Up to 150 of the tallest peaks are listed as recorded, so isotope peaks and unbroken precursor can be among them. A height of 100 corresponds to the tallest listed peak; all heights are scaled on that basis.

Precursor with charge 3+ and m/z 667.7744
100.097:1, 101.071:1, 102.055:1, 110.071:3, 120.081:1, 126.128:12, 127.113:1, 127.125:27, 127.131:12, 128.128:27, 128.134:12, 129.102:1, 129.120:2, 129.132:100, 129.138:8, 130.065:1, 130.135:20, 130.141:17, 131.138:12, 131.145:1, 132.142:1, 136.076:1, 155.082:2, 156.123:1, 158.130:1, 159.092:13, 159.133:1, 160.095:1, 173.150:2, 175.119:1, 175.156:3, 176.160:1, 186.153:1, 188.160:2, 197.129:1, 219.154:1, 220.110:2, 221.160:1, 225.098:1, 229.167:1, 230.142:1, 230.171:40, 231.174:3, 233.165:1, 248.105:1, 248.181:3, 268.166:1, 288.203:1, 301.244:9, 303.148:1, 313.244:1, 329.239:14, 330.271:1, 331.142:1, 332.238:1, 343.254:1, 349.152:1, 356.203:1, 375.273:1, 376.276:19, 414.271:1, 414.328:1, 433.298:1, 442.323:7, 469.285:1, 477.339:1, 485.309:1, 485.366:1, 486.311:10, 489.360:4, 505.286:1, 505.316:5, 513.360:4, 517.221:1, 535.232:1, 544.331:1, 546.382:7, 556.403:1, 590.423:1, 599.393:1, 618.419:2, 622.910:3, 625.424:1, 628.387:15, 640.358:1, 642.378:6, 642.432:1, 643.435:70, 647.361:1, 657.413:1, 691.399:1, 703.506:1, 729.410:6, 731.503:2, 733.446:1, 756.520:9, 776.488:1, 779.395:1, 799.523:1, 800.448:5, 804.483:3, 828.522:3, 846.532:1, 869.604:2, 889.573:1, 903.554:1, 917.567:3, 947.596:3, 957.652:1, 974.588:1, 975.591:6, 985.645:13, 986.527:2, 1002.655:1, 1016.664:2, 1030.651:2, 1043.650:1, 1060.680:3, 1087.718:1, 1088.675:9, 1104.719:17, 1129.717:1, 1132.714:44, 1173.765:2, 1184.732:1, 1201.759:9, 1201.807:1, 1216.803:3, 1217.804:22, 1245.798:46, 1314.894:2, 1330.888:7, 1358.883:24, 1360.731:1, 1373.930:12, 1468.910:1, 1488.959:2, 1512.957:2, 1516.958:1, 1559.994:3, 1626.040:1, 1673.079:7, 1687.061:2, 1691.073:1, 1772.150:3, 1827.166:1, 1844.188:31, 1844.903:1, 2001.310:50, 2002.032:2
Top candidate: [TMT6plex]-VLADK[TMT6plex]FIIPGLK[TMT6plex] [99%]
PTMs: a TMT 6/10/11-plex tag on the N-terminus, a TMT 6/10/11-plex tag on K5 and a TMT 6/10/11-plex tag on K12 | Theoretical neutral mass: 2000.3007 Da | Precursor mass error: +0.4 ppm | Share of listed intensity explained: 79% | Protein match: Apolipoprotein B-100 (APOB, P04114) | Residues: 3725-3736 | Species: Homo sapiens | Order not shown by the fragments: none
Fragment assignments: [(376.276, "y1"), (489.360, "y2"), (546.382, "y3"), (643.435, "y4"), (756.520, "y5"), (869.604, "y6"), (1016.664, "y7"), (1373.930, "y8"), (1488.959, "y9"), (1559.994, "y10"), (1673.079, "y11"), (329.239, "b1"), (442.323, "b2"), (513.360, "b3"), (628.387, "b4"), (985.645, "b5"), (1132.714, "b6"), (1245.798, "b7"), (1358.883, "b8"), (1512.957, "b10"), (1626.040, "b11"), (625.424, "y4-H2O"), (828.522, "y11-NH3^2"), (301.244, "a1"), (414.328, "a2"), (485.366, "a3"), (957.652, "a5"), (1104.719, "a6"), (1217.804, "a7"), (1330.888, "a8"), (2001.310, "precursor"), (155.082, "int. PG"), (268.166, "int. IPG"), (544.331, "int. ADK[TMT6plex]"), (618.419, "int. K[TMT6plex]FI"), (657.413, "int. LADK[TMT6plex]"), (691.399, "int. ADK[TMT6plex]F"), (731.503, "int. K[TMT6plex]FII"), (733.446, "int. DK[TMT6plex]FI"), (120.081, "F immonium"), (230.171, "intact tag"), (126.128, "reporter"), (127.125, "reporter"), (127.131, "reporter"), (128.128, "reporter"), (128.134, "reporter"), (129.132, "reporter"), (129.138, "reporter"), (130.135, "reporter"), (130.141, "reporter"), (131.138, "reporter"), (131.145, "reporter"), (132.142, "reporter M+1"), (231.174, "intact tag M+1")]

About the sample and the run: The sample derives from Homo sapiens. The sample: material: esophageal biopsy; multiplexed: Barrett's esophagus, paired adjacent normal and non-Barrett's control biopsies. Digestion protease: trypsin. The instrument used was Q Exactive HF-X. Charge deconvolution was applied to those fragments whose charge was readable.